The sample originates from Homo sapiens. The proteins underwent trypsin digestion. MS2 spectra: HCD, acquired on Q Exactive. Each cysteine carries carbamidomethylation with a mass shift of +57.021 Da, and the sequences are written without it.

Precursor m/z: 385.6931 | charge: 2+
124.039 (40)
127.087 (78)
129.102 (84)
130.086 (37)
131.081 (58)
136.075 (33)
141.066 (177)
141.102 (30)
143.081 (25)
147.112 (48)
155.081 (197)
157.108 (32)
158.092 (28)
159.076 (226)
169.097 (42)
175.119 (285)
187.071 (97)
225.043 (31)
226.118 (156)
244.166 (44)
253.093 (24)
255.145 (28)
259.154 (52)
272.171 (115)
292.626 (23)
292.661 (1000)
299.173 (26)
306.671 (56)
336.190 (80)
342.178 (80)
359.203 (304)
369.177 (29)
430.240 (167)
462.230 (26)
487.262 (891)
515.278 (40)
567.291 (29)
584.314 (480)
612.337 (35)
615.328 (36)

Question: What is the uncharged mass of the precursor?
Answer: Take the m/z, subtract 1.00728, multiply what remains by 2, and you get 769.372 Da.

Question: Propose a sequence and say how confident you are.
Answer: GEPGAPSR (98%)

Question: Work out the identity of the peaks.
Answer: {"int PG-CO": 127.09, "int AP-CO": 141.10, "int PG": 155.08, "y_1-H2O+": 157.11, "y_1-NH3+": 158.09, "a_2+": 159.08, "int AP": 169.10, "y_1+": 175.12, "b_2+": 187.07, "int PGA": 226.12, "y_6++": 292.66, "y_3-NH3+": 342.18, "y_3+": 359.20, "y_4+": 430.24, "y_5+": 487.26, "y_6-NH3+": 567.29, "y_6+": 584.31}

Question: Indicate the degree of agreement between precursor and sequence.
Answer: Error -0.3 ppm vs. calculated m/z 385.6932.

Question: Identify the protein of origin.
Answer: Uncharacterized protein C6orf47 (C6orf47, O95873), residues 160 to 167.

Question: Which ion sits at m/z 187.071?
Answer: That peak, m/z 187.071, is b_2+: the first 2 residues (GE), charge 1+.

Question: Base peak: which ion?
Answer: m/z 292.661 corresponds to y_6++, i.e. the last 6 residues (PGAPSR), charge 2+.